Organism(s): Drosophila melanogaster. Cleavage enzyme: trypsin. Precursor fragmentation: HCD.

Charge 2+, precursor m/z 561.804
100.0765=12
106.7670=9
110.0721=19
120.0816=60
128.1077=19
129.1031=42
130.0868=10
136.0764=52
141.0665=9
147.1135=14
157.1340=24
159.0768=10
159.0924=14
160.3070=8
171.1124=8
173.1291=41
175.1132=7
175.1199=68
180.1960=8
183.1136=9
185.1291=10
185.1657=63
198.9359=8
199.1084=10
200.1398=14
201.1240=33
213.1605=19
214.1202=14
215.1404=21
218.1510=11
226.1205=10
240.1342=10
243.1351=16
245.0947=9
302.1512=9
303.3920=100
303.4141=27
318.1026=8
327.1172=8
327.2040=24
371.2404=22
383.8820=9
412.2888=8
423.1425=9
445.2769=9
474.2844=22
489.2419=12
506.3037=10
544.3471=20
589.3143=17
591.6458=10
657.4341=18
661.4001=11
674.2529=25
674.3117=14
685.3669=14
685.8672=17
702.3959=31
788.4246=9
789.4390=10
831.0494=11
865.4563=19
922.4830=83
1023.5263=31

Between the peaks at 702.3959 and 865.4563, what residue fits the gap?
The separation is 163.0604, consistent with tyrosine (Y) at residue mass 163.0633.

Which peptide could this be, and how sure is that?
1. VTGYLDWIR - 99%

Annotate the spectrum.
175.1199 = y1, 474.2844 = y3, 589.3143 = y4, 702.3959 = y5, 865.4563 = y6, 922.4830 = y7, 1023.5263 = y8, 201.1240 = b2, 685.3669 = y5-NH3, 183.1136 = b2-H2O, 240.1342 = b3-H2O, 173.1291 = a2, 136.0764 = immonium Y, 159.0924 = immonium W

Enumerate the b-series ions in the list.
b2.

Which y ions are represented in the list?
y1, y3, y4, y5, y6, y7 and y8.

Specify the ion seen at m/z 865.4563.
m/z 865.4563 is y6: the last 6 residues (YLDWIR), charge 1+.

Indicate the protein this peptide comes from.
Serine protease 1 (Jon99Cii, C0HKF7), residues 250 to 258 (not unique: other genes encoding it, 5).